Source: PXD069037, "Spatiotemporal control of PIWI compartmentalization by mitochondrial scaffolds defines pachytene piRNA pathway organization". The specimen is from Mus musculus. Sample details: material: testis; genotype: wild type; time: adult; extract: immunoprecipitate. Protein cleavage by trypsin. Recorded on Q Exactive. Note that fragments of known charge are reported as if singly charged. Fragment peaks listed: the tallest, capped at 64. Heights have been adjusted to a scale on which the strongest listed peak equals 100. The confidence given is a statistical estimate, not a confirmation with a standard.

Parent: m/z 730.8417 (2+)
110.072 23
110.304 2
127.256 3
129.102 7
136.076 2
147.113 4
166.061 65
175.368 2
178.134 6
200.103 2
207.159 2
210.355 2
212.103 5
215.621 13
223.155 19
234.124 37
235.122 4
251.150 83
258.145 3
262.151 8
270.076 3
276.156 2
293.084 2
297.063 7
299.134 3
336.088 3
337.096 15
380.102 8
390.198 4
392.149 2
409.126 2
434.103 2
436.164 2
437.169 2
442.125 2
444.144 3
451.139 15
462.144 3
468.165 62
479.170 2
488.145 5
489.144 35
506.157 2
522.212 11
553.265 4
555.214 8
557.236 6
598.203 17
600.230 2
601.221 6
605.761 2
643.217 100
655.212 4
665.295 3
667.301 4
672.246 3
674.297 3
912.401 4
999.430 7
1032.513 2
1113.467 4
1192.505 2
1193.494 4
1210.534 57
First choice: IHPNSGSTNYNEK, confident, 99%
Mods: none
Intensity explained: 34%
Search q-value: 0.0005
Ion assignments:
- 110.072: imm H
- 129.102: y1-H2O
- 136.076: imm Y
- 147.113: y1
- 223.155: a2
- 251.150: b2
- 258.145: y2-H2O
- 276.156: y2
- 299.134: internal-PNS
- 390.198: y3
- 553.265: y4
- 557.236: y10++
- 605.761: y11++
- 665.295: y12-H2O++
- 667.301: y5
- 674.297: y12++
- 912.401: y8
- 999.430: y9
- 1113.467: y10
- 1192.505: y11-H2O
- 1193.494: y11-NH3
- 1210.534: y11